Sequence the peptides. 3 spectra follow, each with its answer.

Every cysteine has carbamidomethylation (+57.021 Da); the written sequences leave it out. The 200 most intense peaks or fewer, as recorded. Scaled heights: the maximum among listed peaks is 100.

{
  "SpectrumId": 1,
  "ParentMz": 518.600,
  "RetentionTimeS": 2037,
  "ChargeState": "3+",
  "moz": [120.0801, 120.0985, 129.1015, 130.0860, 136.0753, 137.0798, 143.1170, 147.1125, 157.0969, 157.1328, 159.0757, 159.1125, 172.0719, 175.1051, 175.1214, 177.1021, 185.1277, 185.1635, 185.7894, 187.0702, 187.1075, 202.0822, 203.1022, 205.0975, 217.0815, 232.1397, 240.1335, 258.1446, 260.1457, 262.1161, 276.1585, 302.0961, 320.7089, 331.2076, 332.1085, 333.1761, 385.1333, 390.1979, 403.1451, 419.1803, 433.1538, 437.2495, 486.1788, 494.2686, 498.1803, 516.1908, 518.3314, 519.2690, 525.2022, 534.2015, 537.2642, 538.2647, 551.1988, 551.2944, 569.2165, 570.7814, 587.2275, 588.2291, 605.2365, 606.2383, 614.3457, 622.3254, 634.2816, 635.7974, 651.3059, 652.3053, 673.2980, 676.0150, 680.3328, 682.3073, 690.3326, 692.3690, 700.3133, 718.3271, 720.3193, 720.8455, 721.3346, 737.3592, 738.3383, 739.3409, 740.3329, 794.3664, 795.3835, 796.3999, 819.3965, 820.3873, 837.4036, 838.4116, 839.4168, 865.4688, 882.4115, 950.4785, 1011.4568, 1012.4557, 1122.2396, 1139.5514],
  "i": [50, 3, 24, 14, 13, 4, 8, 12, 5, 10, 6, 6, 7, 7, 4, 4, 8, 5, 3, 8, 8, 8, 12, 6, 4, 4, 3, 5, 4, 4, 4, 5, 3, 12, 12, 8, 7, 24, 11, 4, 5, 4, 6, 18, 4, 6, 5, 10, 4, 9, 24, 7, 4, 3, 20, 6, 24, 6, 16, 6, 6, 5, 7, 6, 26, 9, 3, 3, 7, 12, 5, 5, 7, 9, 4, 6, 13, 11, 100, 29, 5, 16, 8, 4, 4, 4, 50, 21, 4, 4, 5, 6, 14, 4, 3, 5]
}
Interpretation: LAVMKEEMANVYR
Reliability: strong
Modified residues: none; Residues the ladder does not order: E7-M8, V11-Y12
Interpreted peaks:
136.0753 → immonium Y
137.0798 → immonium Y isotope
157.1328 → a2
175.1214 → y1
185.1277 → b2
437.2495 → y3
551.2944 → y4
622.3254 → y5
635.7974 → y10^2+
690.3326 → b12^2+
720.8455 → y12^2+
882.4115 → y7
1011.4568 → y8
1012.4557 → y8 isotope
1139.5514 → y9

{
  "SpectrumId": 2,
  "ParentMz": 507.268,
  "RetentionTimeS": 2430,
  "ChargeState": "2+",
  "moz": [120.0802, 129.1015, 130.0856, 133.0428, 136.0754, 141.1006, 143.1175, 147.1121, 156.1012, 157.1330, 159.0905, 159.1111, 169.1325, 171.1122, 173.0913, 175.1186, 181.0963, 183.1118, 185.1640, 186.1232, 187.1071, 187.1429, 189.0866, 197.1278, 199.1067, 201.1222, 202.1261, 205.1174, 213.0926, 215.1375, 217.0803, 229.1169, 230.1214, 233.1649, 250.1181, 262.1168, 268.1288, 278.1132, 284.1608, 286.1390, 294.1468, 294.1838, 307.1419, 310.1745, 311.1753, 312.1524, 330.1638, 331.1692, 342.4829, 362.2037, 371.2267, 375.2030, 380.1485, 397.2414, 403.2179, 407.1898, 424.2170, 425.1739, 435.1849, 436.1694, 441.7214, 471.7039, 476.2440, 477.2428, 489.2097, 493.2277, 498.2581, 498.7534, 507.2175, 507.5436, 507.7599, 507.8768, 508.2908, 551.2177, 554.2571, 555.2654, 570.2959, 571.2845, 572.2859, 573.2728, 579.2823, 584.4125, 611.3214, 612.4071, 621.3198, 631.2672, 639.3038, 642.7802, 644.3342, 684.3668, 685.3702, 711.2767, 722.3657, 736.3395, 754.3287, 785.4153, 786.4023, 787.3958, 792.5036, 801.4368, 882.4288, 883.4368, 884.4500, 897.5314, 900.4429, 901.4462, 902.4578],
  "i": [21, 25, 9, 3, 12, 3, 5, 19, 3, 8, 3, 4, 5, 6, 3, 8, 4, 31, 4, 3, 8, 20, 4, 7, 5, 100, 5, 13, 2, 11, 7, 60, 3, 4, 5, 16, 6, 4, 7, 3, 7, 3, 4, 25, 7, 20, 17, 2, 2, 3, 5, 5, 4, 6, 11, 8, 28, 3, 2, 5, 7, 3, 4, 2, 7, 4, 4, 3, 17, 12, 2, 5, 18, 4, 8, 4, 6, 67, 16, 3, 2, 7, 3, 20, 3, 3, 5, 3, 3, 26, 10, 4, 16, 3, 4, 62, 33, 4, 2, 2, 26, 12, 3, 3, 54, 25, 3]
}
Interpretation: LDTLFNYK
Reliability: very strong
Modified residues: none; Residues the ladder does not order: none
Interpreted peaks:
120.0802 → immonium F
129.1015 → y1-18
130.0856 → y1-17
136.0754 → immonium Y
147.1121 → y1
187.1429 → int. TL-28
189.0866 → int. DT-28
197.1278 → int. TL-18
201.1222 → a2
202.1261 → a2 isotope
215.1375 → int. TL
217.0803 → int. DT
229.1169 → b2
230.1214 → b2 isotope
250.1181 → int. NY-28
262.1168 → int. FN
278.1132 → int. NY
310.1745 → y2
311.1753 → y2 isotope
312.1524 → b3-18
330.1638 → b3
331.1692 → b3 isotope
362.2037 → int. TLF
375.2030 → int. LFN
407.1898 → y3-17
424.2170 → y3
441.7214 → y7-18^2+
498.2581 → precursor-18^2+
498.7534 → precursor-17^2+
554.2571 → y4-17
555.2654 → y4-17 isotope
571.2845 → y4
572.2859 → y4 isotope
684.3668 → y5
685.3702 → y5 isotope
785.4153 → y6
882.4288 → y7-18
883.4368 → y7-18 isotope
900.4429 → y7
901.4462 → y7 isotope
902.4578 → y7 2nd isotope

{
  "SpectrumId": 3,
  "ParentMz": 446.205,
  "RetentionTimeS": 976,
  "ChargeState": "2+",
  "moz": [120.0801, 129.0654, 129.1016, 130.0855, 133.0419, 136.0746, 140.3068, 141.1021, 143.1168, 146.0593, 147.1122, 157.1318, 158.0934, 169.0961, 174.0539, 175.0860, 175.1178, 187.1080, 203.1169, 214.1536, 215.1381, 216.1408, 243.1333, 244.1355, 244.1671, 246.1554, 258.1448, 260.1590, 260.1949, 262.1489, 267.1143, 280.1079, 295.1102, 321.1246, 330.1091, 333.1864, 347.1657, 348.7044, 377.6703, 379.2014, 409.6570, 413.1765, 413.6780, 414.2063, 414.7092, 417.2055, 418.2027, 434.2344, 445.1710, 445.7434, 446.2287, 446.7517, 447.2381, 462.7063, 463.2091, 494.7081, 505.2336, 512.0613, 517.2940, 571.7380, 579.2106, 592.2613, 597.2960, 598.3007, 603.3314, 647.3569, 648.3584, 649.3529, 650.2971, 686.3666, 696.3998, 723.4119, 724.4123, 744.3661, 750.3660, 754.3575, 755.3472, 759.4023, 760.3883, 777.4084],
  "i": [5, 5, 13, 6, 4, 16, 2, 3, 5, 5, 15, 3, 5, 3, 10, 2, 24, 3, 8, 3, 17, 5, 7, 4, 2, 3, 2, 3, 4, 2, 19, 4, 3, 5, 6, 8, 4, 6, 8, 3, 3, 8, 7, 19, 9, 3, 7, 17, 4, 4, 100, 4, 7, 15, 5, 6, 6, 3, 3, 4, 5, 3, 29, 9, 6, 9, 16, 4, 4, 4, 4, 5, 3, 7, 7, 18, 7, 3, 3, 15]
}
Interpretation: M[+15.9949]FYTSAR
Reliability: very strong
Modified residues: oxidation on M1; Residues the ladder does not order: none
Interpreted peaks:
120.0801 → immonium F
136.0746 → immonium Y
158.0934 → y1-17
175.1178 → y1
246.1554 → y2
267.1143 → a2
295.1102 → b2
333.1864 → y3
414.2063 → precursor-64^2+
414.7092 → precursor-64^2+ isotope
417.2055 → y4-17
434.2344 → y4
597.2960 → y5
598.3007 → y5 isotope
744.3661 → y6

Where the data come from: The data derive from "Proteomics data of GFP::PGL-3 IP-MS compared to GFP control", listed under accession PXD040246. The biological source of the sample is Caenorhabditis elegans. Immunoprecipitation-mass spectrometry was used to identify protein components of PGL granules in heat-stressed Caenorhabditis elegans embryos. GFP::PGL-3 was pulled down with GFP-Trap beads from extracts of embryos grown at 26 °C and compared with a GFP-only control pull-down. Sample details: material: embryos; treatment: heat stress (26 °C); extract: GFP-Trap immunoprecipitation. The peptides come from proteins digested with trypsin. The measurements used Orbitrap Exploris 480 as the mass spectrometer and HCD for fragmentation.